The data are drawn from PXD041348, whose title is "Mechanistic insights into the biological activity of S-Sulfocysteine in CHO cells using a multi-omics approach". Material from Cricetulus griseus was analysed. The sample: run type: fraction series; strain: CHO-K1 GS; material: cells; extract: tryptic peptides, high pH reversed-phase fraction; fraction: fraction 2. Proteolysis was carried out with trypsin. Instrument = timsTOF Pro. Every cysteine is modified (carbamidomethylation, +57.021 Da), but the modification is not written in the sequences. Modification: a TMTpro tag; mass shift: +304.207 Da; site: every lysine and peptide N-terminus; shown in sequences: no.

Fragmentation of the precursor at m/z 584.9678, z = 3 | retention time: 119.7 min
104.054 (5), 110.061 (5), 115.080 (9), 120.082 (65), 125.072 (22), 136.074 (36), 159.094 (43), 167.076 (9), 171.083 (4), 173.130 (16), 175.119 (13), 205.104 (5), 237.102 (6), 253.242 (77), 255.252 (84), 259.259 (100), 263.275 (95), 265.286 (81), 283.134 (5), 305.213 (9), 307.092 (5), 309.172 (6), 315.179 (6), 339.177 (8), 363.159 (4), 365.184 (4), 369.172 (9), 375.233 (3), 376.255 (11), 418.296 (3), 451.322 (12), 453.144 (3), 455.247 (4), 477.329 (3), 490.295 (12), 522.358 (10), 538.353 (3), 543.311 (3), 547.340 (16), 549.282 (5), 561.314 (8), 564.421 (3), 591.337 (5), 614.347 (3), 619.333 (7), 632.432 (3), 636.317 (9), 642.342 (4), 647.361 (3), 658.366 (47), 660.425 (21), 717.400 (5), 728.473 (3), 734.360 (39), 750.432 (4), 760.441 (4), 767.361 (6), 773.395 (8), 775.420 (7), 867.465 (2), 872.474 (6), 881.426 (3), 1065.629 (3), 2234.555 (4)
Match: ANEDFVDPWTVR
Posterior probability: 99%
Formula: C73[13C]7H118N18[15N]2O24
Intensity explained: 28%
Bond coverage: 10 of 11
Source protein: Tryptophan--tRNA ligase, cytoplasmic (Wars1, A0A8C2MNR7)
Protein's organism: Cricetulus griseus
Neutral mass: 1751.882 Da
Order taken from the database: T10-V11
Fragment ions:
  175.119 y1
  375.233 y3
  561.314 y4
  658.366 y5
  773.395 y6
  872.474 y7
  376.255 b1
  490.295 b2
  619.333 b3
  734.360 b4
  881.426 b5
  543.311 y4-H2O
  591.337 a3
  120.082 immonium F
  159.094 immonium W
  305.213 whole tag